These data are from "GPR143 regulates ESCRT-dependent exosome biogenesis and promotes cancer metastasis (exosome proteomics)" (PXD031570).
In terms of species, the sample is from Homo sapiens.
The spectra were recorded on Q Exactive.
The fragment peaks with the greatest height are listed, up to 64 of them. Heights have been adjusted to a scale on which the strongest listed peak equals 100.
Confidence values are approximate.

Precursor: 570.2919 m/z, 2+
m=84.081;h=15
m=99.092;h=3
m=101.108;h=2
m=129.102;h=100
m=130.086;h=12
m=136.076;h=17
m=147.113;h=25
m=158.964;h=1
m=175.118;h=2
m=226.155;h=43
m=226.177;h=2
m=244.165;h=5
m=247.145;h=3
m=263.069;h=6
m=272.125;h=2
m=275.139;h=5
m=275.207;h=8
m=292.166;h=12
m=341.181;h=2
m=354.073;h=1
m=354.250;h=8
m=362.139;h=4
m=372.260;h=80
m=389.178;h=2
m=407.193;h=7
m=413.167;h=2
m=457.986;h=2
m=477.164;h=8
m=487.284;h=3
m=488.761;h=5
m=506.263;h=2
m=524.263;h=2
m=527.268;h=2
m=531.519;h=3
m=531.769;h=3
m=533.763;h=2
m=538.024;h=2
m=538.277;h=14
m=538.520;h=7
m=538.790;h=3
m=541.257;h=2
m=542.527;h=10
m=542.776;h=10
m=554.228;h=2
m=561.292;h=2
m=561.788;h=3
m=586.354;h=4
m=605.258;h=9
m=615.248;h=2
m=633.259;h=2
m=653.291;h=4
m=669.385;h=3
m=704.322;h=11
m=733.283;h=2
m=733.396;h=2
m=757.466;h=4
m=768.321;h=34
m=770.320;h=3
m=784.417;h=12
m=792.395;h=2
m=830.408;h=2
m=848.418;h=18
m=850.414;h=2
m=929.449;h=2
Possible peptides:
1) YKDM[Oxidation]VDPKK 0.99
PTMs: oxidation on M4; Chemical formula: C50H82N12O16S; Calculated monoisotopic mass: 1138.5692 Da; Backbone bonds with an ion: 8 of 8; Protein match: Sodium- and chloride-dependent neutral and basic amino acid transporter B(0+) (SLC6A14, Q9UN76); Order not shown by the fragments: none
Peaks accounted for: 84.081 (Imm-K-NH3), 101.108 (Imm-K), 129.102 (y1-H2O), 130.086 (y1-NH3), 136.076 (Imm-Y), 147.113 (y1), 226.155 (internal-PK), 263.069 (internal-DM[Oxidation]), 275.139 (b2-NH3), 275.207 (y2), 292.166 (b2), 341.181 (internal-DPK), 354.250 (y3-H2O), 362.139 (internal-DM[Oxidation]V), 372.260 (y3), 389.178 (b3-H2O), 407.193 (b3), 477.164 (internal-DM[Oxidation]VD), 487.284 (y4), 488.761 (y8^2+), 554.228 (b4), 561.292 (precursor-H2O^2+), 586.354 (y5), 653.291 (b5), 669.385 (y6-CH4SO), 704.322 (b6-CH4SO), 733.396 (y6), 768.321 (b6), 784.417 (y7-CH4SO), 830.408 (y7-H2O), 848.418 (y7)